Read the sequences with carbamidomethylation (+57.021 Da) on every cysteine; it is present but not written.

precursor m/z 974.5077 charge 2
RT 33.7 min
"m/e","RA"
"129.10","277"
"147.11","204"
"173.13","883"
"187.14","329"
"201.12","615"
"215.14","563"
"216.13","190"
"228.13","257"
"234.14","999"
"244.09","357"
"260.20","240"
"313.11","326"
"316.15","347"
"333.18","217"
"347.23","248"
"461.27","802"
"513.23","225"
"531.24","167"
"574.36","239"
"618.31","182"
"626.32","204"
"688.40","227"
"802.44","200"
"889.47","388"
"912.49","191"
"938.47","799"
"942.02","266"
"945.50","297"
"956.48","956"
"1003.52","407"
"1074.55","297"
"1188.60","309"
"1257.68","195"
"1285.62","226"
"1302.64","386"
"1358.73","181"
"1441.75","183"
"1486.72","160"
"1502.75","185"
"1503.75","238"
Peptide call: TLVQ[Deamidated]M[Oxidation]TAQLAQKDNELK
Match probability: 95%
Chemical formula: C82H142N22O30S
Monoisotopic mass: 1946.9983 Da
Precursor error: +1.3 ppm
Bonds covered: 8 of 16
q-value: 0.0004
Residues the ladder does not order: T1-L2, V3-M5, A7-L9, Q11-K12, D13-E15
Assigned peaks: [(147.11, "y1"), (260.20, "y2"), (618.31, "y5"), (945.50, "y8"), (1257.68, "y11"), (1358.73, "y12"), (215.14, "b2"), (1003.52, "b9"), (1074.55, "b10"), (129.10, "y1-H2O"), (1441.75, "y13-CH4SO"), (187.14, "a2")]

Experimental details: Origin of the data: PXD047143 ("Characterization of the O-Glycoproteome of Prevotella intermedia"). Species of origin: Prevotella intermedia ATCC 25611 = DSM 20706. Sample conditions: strain: ATCC 25611. The digest was prepared with trypsin. The instrument was Orbitrap Fusion Lumos.